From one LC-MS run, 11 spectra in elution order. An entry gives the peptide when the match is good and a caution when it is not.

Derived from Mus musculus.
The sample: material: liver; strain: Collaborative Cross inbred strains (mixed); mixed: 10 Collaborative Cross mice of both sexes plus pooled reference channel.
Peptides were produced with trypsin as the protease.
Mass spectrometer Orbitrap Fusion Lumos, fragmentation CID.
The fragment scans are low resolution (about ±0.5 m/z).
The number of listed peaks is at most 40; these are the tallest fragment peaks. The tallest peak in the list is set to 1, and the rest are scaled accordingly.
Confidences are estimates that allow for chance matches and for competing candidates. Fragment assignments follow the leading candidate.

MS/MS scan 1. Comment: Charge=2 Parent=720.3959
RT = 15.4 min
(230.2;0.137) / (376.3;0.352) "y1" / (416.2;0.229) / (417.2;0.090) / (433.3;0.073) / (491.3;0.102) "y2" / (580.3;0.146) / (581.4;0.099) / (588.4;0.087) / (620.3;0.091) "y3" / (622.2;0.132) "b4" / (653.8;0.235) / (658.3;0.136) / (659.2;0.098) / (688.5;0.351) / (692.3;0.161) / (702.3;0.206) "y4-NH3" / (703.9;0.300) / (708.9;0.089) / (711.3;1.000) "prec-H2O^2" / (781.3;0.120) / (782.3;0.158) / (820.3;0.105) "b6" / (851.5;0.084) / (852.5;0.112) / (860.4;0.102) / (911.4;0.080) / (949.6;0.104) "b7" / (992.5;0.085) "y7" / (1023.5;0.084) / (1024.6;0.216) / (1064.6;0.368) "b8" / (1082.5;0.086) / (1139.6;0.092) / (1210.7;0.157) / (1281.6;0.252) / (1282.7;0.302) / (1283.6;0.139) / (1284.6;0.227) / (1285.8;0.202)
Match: (+229.16)-SMSSVVEDK(+229.16)
Estimated confidence: medium, 70%
Next best: anything else (very low, 30%)

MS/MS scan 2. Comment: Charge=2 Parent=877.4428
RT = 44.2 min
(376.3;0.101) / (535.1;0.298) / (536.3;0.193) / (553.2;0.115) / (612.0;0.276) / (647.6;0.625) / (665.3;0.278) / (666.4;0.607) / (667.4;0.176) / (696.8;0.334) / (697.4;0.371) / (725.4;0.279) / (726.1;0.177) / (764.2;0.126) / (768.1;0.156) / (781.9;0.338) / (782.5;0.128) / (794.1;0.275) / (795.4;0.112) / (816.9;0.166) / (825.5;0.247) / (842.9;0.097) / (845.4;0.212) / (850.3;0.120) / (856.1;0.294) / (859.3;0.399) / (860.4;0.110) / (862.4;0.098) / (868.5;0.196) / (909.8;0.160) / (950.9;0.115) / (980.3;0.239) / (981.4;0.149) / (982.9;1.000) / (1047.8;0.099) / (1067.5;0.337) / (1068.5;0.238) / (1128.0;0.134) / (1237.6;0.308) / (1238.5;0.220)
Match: no peptide assigned

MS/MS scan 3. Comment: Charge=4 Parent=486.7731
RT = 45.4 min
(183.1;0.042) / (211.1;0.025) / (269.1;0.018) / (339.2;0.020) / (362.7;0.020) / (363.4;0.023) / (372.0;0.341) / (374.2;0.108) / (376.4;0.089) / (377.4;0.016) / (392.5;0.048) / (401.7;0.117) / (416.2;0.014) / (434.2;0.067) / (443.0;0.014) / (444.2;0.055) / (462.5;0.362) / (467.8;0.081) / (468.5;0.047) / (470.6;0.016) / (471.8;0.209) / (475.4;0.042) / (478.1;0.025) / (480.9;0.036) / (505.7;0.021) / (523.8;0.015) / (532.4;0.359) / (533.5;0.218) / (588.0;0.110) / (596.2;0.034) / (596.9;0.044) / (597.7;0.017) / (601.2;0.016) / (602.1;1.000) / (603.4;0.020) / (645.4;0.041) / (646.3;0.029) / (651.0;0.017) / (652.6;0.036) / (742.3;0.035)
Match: no confident match

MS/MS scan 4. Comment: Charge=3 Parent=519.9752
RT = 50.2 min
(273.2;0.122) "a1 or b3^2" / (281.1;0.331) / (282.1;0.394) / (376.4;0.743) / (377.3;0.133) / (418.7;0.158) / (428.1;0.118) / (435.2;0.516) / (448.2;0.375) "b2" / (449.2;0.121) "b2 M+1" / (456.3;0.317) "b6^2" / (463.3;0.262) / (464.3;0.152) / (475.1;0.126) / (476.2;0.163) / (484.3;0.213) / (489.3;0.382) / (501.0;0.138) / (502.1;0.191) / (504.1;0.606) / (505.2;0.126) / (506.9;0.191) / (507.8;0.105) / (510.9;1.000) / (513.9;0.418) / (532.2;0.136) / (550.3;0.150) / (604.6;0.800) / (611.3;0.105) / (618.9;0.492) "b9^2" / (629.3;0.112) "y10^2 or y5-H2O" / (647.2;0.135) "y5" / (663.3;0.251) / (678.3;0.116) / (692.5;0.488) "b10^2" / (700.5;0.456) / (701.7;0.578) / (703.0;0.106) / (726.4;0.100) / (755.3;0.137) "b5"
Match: (+229.16)-AFPPLREPVFR
Estimated confidence: medium, 75%
Next best: anything else (very low, 25%)

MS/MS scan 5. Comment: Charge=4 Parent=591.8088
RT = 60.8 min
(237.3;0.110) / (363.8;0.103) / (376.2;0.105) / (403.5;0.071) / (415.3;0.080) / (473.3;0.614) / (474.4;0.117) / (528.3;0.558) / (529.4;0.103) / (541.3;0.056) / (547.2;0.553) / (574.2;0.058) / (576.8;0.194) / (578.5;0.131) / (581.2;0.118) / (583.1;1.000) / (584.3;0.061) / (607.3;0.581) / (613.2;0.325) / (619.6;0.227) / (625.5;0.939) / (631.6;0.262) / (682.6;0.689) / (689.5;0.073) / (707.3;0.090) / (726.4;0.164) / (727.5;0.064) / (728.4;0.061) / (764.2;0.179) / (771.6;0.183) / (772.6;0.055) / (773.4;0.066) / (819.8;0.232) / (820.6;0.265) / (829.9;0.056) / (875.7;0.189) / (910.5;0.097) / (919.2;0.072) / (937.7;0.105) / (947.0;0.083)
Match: none found

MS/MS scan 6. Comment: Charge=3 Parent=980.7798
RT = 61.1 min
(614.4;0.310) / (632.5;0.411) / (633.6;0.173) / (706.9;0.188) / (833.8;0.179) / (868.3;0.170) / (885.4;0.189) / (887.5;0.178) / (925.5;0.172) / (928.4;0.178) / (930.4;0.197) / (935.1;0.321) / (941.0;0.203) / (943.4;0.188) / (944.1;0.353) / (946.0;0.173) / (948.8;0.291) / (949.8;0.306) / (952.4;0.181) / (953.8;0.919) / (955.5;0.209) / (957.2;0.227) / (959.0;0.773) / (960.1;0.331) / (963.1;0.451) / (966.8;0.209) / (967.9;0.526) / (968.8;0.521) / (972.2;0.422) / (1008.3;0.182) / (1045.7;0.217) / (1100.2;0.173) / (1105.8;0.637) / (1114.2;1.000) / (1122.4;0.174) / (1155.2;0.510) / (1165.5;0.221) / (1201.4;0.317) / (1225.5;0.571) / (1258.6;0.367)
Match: no peptide assigned

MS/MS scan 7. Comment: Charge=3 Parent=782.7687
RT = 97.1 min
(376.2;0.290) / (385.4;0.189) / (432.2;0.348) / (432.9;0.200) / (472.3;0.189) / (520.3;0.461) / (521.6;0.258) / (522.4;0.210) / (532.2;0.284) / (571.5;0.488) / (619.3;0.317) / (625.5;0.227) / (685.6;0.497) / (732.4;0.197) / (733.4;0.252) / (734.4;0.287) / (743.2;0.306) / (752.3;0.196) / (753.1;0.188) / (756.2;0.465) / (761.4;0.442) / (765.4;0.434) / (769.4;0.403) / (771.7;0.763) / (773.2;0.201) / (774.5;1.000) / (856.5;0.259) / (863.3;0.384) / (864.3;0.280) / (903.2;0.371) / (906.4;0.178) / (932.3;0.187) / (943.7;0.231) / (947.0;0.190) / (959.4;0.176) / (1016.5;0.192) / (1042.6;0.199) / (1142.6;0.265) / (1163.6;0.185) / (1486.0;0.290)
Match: no reliable match

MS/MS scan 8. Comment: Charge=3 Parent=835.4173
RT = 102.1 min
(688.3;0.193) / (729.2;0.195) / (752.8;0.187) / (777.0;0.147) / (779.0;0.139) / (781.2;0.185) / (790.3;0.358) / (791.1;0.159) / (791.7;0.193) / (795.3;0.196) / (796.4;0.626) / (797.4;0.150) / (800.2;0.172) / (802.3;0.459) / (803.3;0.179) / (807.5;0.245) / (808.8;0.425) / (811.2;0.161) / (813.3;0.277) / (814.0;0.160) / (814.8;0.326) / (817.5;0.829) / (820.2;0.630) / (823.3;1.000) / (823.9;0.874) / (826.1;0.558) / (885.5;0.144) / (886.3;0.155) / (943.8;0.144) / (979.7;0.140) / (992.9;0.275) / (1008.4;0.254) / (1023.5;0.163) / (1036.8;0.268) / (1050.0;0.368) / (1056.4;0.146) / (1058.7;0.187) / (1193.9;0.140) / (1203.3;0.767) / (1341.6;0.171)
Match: unknown

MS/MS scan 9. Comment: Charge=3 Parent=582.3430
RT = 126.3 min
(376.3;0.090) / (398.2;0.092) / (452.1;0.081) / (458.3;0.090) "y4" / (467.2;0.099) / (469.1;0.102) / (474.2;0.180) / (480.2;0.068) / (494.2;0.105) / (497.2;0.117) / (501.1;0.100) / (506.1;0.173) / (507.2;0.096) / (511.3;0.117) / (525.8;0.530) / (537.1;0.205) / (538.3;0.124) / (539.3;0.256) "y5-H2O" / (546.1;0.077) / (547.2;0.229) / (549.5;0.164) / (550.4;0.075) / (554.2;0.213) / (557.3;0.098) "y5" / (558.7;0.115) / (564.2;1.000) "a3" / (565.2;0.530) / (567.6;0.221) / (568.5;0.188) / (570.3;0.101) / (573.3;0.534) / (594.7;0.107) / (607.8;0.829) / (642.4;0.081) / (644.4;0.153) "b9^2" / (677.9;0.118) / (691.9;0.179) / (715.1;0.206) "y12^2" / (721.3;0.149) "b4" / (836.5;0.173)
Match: (+229.16)-SFQEILQIVSPVR
Estimated confidence: low, 50%
Next best: anything else (low, 50%)

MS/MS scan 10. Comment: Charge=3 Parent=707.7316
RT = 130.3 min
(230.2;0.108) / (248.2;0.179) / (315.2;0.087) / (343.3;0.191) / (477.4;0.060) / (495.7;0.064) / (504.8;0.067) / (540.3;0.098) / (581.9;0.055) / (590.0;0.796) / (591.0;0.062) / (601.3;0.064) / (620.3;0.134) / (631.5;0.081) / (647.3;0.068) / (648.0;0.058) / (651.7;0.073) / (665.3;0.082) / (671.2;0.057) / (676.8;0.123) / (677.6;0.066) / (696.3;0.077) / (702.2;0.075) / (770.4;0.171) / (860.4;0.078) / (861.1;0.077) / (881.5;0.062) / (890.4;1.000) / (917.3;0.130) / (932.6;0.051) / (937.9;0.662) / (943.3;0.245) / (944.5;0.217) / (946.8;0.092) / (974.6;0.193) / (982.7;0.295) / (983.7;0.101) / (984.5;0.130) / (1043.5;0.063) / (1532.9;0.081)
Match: unidentified

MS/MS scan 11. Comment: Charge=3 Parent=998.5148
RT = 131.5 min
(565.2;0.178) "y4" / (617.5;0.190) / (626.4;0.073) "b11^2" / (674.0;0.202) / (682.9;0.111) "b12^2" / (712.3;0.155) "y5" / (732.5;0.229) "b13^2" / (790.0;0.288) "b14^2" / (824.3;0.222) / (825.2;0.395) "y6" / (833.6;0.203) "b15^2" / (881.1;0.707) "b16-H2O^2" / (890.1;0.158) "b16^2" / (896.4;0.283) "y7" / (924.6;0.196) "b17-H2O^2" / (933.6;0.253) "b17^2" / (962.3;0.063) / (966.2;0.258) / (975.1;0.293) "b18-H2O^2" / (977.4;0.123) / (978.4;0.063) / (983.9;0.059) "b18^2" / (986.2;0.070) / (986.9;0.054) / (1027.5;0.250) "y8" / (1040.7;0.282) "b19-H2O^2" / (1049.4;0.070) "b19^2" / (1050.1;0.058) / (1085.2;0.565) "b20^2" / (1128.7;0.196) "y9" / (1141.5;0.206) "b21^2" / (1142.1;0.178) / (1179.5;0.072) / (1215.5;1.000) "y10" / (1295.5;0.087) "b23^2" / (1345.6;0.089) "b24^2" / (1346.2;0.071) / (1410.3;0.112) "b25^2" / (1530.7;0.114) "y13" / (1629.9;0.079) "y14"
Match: (+229.16)-LGTLHGGLTATLVDSISTMALM(+15.99)C(+57.02)TER
Estimated confidence: high, 99%
Next best: none in contention